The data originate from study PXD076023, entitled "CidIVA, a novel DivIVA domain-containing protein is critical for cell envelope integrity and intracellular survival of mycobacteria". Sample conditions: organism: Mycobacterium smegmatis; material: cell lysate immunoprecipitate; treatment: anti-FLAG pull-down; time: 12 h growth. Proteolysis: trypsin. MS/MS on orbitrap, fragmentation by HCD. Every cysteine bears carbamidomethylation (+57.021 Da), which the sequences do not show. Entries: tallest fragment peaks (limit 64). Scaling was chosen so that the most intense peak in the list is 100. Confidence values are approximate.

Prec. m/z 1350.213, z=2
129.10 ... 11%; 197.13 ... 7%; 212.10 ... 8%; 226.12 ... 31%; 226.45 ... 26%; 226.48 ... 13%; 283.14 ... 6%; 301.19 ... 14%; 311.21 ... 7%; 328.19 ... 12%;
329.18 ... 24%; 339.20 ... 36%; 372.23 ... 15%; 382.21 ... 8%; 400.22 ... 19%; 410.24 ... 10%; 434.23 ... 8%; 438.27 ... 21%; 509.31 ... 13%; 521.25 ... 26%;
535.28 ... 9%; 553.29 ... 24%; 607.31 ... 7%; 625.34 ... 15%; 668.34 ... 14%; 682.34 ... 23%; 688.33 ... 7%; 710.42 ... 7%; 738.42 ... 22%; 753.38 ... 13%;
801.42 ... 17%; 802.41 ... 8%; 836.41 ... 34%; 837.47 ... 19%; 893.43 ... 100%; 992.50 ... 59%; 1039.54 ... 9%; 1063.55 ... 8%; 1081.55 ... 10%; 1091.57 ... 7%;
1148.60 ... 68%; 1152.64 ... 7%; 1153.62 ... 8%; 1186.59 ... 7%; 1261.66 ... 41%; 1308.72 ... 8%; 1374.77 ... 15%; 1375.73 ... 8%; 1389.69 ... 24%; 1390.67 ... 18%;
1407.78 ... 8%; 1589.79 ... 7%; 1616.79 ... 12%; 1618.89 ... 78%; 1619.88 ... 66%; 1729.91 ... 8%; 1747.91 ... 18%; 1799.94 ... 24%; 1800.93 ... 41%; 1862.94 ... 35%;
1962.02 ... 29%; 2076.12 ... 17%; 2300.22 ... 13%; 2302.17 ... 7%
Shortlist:
1. ATGVAPQIVDEPFIIGVVGPAFSGETK: confident
Modified residues: none | Molecular formula: C124H195N29O38 | Monoisotopic mass: 2698.4218 Da | Bonds covered: 17 of 26 | Residues whose order the peaks leave open: A1-V4, P6-Q7, P12-F13, P20-A21, G24-K27
Explained peaks:
129.10	y1-H2O
212.10	b3-H2O
226.12	internal PQ
301.19	a4
328.19	internal IVD
329.18	b4
339.20	internal PQI
372.23	a5
382.21	b5-H2O
400.22	b5
410.24	internal APQI
434.23	y4
438.27	internal PQIV
521.25	y5
553.29	internal PQIVD
607.31	b7-H2O
625.34	b7
668.34	y6
682.34	internal PQIVDE
710.42	a8
738.42	b8
801.42	y16-NH3^2
836.41	y8
893.43	y9
992.50	y10
1063.55	b11-H2O
1081.55	b11
1091.57	y11
1148.60	y12
1261.66	y13
1374.77	y14
1618.89	y16
1729.91	y17-H2O
1747.91	y17
1862.94	y18
1962.02	y19
2300.22	y22